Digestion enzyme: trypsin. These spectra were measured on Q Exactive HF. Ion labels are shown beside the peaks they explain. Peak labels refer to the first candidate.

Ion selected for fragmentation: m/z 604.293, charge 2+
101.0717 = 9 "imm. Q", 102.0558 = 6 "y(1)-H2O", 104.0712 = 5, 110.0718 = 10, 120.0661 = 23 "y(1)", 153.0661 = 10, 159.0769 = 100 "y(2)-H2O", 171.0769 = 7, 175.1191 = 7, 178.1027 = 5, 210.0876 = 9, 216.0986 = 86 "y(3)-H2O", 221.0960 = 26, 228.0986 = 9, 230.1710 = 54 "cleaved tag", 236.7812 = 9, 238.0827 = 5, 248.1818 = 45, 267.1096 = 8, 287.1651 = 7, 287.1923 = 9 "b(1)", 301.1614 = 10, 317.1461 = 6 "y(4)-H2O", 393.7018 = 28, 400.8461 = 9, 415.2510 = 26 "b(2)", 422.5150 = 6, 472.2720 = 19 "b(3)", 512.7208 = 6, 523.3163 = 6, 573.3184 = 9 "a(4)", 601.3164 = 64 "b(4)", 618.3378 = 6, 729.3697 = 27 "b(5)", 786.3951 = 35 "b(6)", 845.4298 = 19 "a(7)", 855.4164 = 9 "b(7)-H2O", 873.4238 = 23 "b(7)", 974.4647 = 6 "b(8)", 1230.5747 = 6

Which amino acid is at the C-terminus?
T = threonine.

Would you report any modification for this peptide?
Yes, report a TMT 6/10/11-plex tag on the N-terminus.

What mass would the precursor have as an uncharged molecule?
(m/z − 1.00728) × 2 = 1206.571 Da.

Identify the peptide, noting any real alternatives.
(+229.16)-GQGEQGSTGGT (99%)

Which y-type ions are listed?
y1.

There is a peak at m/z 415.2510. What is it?
Assignment for m/z 415.2510: b(2), i.e. the first 2 residues (GQ), charge 1+.